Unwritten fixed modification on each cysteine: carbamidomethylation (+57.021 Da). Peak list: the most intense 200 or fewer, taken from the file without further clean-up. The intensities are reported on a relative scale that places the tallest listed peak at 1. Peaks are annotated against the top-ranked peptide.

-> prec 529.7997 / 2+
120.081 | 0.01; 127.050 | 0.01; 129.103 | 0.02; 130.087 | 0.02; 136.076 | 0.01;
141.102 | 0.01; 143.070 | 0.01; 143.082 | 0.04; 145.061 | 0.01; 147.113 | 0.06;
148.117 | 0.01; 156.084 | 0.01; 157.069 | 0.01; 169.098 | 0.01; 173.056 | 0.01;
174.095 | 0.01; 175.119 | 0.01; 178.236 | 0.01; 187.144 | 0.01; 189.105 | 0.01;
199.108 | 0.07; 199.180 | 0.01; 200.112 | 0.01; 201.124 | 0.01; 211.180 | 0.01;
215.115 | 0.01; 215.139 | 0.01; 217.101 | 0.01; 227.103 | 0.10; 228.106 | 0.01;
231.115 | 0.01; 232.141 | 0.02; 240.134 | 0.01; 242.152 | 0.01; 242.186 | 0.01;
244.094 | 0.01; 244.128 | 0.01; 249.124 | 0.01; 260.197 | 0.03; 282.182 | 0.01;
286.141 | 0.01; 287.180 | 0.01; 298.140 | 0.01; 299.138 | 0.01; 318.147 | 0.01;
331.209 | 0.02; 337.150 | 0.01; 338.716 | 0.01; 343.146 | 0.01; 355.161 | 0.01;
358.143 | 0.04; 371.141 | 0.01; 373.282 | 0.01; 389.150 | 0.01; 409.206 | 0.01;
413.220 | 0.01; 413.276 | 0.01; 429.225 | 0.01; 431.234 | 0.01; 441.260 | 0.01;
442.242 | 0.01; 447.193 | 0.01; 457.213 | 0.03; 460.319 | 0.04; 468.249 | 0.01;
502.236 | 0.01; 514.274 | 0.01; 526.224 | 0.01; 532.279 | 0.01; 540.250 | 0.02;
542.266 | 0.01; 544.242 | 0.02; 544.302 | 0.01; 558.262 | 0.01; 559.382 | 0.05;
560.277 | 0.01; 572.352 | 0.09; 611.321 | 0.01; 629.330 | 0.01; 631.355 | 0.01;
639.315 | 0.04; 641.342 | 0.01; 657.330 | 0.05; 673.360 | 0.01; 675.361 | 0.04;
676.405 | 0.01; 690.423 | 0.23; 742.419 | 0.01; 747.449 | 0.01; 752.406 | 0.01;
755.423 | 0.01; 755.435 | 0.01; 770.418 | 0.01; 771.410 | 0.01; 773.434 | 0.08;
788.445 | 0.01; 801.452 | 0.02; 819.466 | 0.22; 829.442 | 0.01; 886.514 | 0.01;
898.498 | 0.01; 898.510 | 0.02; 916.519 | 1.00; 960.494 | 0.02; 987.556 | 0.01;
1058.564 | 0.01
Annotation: 916.52 y8; 690.42 y6; 819.47 y7; 227.10 int. PE; 199.11 int. PE-CO; 147.11 y1; 657.33 int. PEMVSL; 559.38 y5; 460.32 y4; 358.14 int. PEM; 143.08 b2; 260.20 y2; 457.21 int. PEMV; 898.51 y8-H2O; 130.09 y1-NH3; 129.10 y1-H2O; 544.24 int. PEMVS; 801.45 y7-H2O; 431.23 int. MVSL; 987.56 y9; 373.28 y3; 228.11 int. PE iso1; 201.12 int. SL; 240.13 b3; 318.15 int. MVS; 413.28 int. VSLI; 200.11 int. PE-CO iso1; 231.12 int. MV; 298.14 int. APE; 169.10 int. AP; 242.19 y2-H2O; 447.19 int. EMVS; 148.12 y1 iso1; 141.10 int. AP-CO
Sequence: AAPEMVSLIK
Probability: 99%
Runners-up: none
PTMs: none
Chemical formula: C47H83N11O14S
Calculated monoisotopic mass: 1057.5842 Da
Explained intensity: 76%
Bond coverage: 9 of 9
Protein's organism: Trichoplusia ni
Measured neutral mass: 1057.585 Da
Stretches of unproven order: none

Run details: Species listed for the study: Spodoptera frugiperda and Trichoplusia ni. Sample details: strain: High Five; material: cells; extract: tryptic peptides, high pH reversed-phase prefractionated; method: MaxQuant Andromeda peak list, HCD FTMS. The sample was digested using trypsin. Fragments with a clear isotope pattern were recalculated as singly charged ions.